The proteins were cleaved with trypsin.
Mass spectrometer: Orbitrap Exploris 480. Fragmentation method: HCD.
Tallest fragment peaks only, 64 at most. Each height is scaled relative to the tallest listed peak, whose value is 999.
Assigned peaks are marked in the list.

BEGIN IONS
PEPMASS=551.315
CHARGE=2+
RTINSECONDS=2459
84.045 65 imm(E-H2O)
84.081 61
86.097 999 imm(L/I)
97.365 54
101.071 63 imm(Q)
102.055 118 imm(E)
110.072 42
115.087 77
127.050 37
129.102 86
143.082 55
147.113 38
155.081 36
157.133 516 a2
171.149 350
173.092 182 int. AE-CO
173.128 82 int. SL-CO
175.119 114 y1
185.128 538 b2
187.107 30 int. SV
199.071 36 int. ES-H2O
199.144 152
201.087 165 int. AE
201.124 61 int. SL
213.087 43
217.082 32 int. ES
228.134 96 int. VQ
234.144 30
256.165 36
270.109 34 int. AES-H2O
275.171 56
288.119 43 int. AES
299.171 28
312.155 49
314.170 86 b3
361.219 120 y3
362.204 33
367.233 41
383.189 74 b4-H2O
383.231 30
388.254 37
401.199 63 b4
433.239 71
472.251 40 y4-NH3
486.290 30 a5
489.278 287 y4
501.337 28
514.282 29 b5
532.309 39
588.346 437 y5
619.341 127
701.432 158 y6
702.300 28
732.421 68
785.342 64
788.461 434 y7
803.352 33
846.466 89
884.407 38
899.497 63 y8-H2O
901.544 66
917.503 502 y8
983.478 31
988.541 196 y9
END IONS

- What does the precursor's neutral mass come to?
  1100.615 Da; that is (m/z − 1.00728) times 2.

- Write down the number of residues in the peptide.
  It contains 10 residues.

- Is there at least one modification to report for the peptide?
  The answer is no.

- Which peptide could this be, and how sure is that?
  LAESLVQSVR (prob. 99%)

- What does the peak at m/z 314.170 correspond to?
  At m/z 314.170 the ion is b3, which denotes the first 3 residues (LAE), charge 1+.

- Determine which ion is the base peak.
  The ion at m/z 86.097 is imm(L/I), corresponding to the immonium ion of leucine or isoleucine.

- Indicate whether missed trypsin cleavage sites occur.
  The peptide contains none.

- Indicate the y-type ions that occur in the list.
  y1, y3, y4, y5, y6, y7, y8 and y9.